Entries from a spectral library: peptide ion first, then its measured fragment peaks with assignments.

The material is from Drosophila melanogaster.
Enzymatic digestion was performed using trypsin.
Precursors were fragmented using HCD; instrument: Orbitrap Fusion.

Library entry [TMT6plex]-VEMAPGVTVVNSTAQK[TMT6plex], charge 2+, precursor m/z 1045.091
[155.081,7](internal-PG) [173.149,4]
[176.159,7] [188.159,5]
[226.155,4] [227.958,4]
[230.170,83](whole tag) [254.150,8](internal-PGV)
[301.243,26](a1) [329.238,35](b1)
[337.187,10] [355.197,11](internal-PGVT)
[376.275,33](y1) [426.271,3]
[430.286,15](a2) [436.255,6]
[454.266,9](internal-PGVTV) [457.277,3]
[458.281,92](b2) [487.307,4](y2-NH3)
[504.334,21](y2) [507.778,5]
[553.333,6](internal-PGVTVV) [561.326,25](a3)
[575.371,26](y3) [589.321,93](b3)
[632.363,26](a4) [660.358,100](b4)
[676.419,16](y4) [757.411,5](b5)
[763.450,25](y5) [814.432,14](b6)
[860.466,6](y6-NH3) [877.493,37](y6)
[885.507,8](a7) [913.500,19](b7)
[970.522,3] [976.561,27](y7)
[996.538,9](b8-H2O) [1014.548,20](b8)
[1036.084,4](p-H2O^2) [1036.572,5](p-NH3^2)
[1075.631,10](y8) [1095.604,5](b9-H2O)
[1113.615,11](b9) [1176.678,23](y9)
[1212.684,7](b10) [1271.692,3]
[1326.724,6](b11) [1332.768,6](y11)
[1385.785,4] [1411.814,4](y12-H2O)
[1412.794,7](y12-NH3) [1413.769,3](b12)
[1429.819,57](y12) [1496.794,3](b13-H2O)
[1500.857,12](y13) [1514.804,4](b13)
[1585.833,3](b14) [1631.898,6](y14)
[1760.941,7](y15) [1914.016,3]
[1931.051,10] [1934.059,6]
Assignment confidence: very high, 99%

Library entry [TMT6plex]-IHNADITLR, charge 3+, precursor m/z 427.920
[110.071,100](imm. H) [112.087,13](imm. R-NH3)
[115.086,7] [132.101,7]
[156.113,6] [158.092,20](y1-NH3)
[173.149,5] [175.119,58](y1)
[175.143,9] [176.140,6]
[187.144,17](internal-IT-CO) [201.123,6]
[215.139,11](internal-IT) [226.118,8]
[226.662,43] [227.956,9]
[227.966,7] [230.170,61](whole tag)
[240.660,26](b2^2) [248.181,6]
[249.173,8] [271.176,12](y2-NH3)
[283.683,8] [288.202,8](y2)
[292.197,9] [297.681,29](b3^2)
[306.195,8] [310.689,19]
[315.200,12] [315.259,40](a1)
[338.243,13] [343.254,56](b1)
[348.740,13] [368.244,6]
[369.244,15] [369.263,6]
[371.241,7](y3-H2O) [371.742,29]
[372.223,7](y3-NH3) [376.275,14]
[382.201,7](b5-NH3^2) [389.250,26](y3)
[390.713,11](b5^2) [395.742,31]
[443.318,7] [452.318,6](a2)
[480.312,51](b2) [482.323,6]
[483.323,12] [489.359,6]
[490.363,9] [502.334,33](y4)
[514.327,12] [579.270,7]
[593.352,7] [594.356,30](b3)
[617.360,19](y5) [665.360,7]
[688.398,11](y6) [697.434,7]
[698.438,10] [700.440,7]
[763.393,11](b5-NH3) [802.438,9](y7)
Assignment confidence: very high, 99%

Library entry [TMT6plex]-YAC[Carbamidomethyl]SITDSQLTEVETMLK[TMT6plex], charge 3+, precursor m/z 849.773
[120.081,6] [183.113,9](internal-SI-H2O)
[197.128,13](internal-IT-H2O) [201.123,10](internal-SI)
[202.082,6] [203.066,13](internal-DS)
[203.102,7](internal-TE-CO) [213.087,11](internal-TE-H2O)
[215.139,6](internal-IT) [216.097,17](internal-SQ)
[217.081,20](internal-TD) [227.961,14]
[229.118,7](internal-EV) [230.170,45](whole tag)
[231.097,19](internal-TE) [286.103,15](internal-TDS-H2O)
[301.660,11] [303.129,8]
[304.114,9](internal-TDS) [310.666,8]
[312.154,10](internal-ITD-H2O) [325.186,9]
[326.171,6] [330.166,9](internal-ITD)
[331.125,7](internal-DSQ) [356.171,9]
[365.238,6](a1) [376.275,100](y1)
[393.233,17](b1) [403.707,15]
[412.712,6] [413.213,8]
[414.162,10] [432.172,7](internal-TDSQ)
[454.230,12] [463.236,21]
[464.271,11](b2) [489.359,95](y2)
[511.745,8] [564.265,10]
[620.399,40](y3) [624.300,25](b3)
[683.338,9](a4) [693.322,18](b4-H2O)
[711.332,72](b4) [721.447,48](y4)
[796.422,20](a5) [806.408,11](b5-H2O)
[824.416,98](b5) [832.482,9](y5-H2O)
[895.484,6] [925.464,47](b6)
[949.557,22](y6) [1040.492,54](b7)
[1078.602,9](y7) [1109.514,8](b8-H2O)
[1127.522,20](b8) [1144.548,6]
[1179.649,9](y8) [1180.649,9](y8 13C)
[1227.585,9](a9) [1237.571,8](b9-H2O)
[1255.579,24](b9) [1368.658,7](b10)
Assignment confidence: very high, 99%

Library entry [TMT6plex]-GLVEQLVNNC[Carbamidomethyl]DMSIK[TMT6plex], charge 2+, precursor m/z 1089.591
[110.071,15] [120.081,55]
[136.076,18] [141.066,8]
[158.092,24] [159.091,14]
[175.119,48] [176.159,9]
[186.087,9] [188.160,10]
[201.123,28] [227.956,53]
[227.967,30] [230.170,100](whole tag)
[287.192,15](b1) [290.146,10]
[340.908,10] [344.212,8]
[361.198,33] [372.281,25](a2)
[376.275,52](y1) [377.240,11]
[385.163,10] [400.276,36](b2)
[472.324,9] [489.360,20](y2)
[499.344,31](b3) [507.840,9]
[516.241,36] [517.319,11]
[576.391,22](y3) [628.386,34](b4)
[629.329,12] [631.960,9]
[645.415,12] [662.880,12]
[670.265,9] [690.852,9]
[707.432,27](y4) [756.445,47](b5)
[863.382,17] [864.725,11]
[869.527,43](b6) [921.995,9]
[968.598,16](b7) [990.487,13]
[1040.446,9] [1081.076,20](p-NH3^2)
[1082.637,14](b8) [1096.530,10](y7)
[1110.627,10] [1193.547,11](y8-NH3)
[1210.578,19](y8) [1309.641,13](y9)
[2023.060,11]
Assignment confidence: very high, 99%

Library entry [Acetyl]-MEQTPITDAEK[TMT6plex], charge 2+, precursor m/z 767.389
[136.076,3] [140.070,3]
[146.063,23](a1) [147.076,17]
[167.081,6] [171.112,3](internal-TP-CO)
[173.149,3] [174.058,39](b1)
[181.097,5](internal-TP-H2O) [183.149,45](internal-PI-CO)
[184.108,8] [185.092,9]
[195.077,3] [199.108,4](internal-TP)
[202.118,3](internal-QT-CO) [211.144,11](internal-PI)
[212.103,18](internal-QT-H2O) [213.087,12]
[217.082,3](internal-TD) [227.953,3]
[227.964,14] [230.113,9](internal-QT)
[230.170,32](whole tag) [240.097,55](internal-EQ-H2O)
[258.108,29](internal-EQ) [264.134,5]
[278.113,5] [294.181,5](internal-TPI-H2O)
[295.140,5] [296.124,4]
[303.101,28](b2) [306.108,4]
[309.155,4] [312.191,9](internal-TPI)
[313.150,3] [314.135,5]
[320.127,11] [323.134,4]
[324.119,10] [330.165,3](internal-ITD)
[341.146,13](internal-EQT-H2O) [342.130,5]
[359.156,6](internal-EQT) [376.275,43](y1)
[427.218,5](internal-PITD) [431.159,4](b3)
[470.261,3] [492.781,6](y7-H2O^2)
[498.258,3](internal-PITDA) [505.318,27](y2)
[514.197,6](b4-H2O) [532.207,5](b4)
[576.355,68](y3) [691.382,41](y4)
[748.403,3] [774.419,7](y5-H2O)
[792.429,86](y5) [802.412,3]
[905.513,17](y6) [984.556,9](y7-H2O)
[1002.566,100](y7) [1059.586,3]
[1103.612,8](y8) [1555.575,3]
Assignment confidence: very high, 99%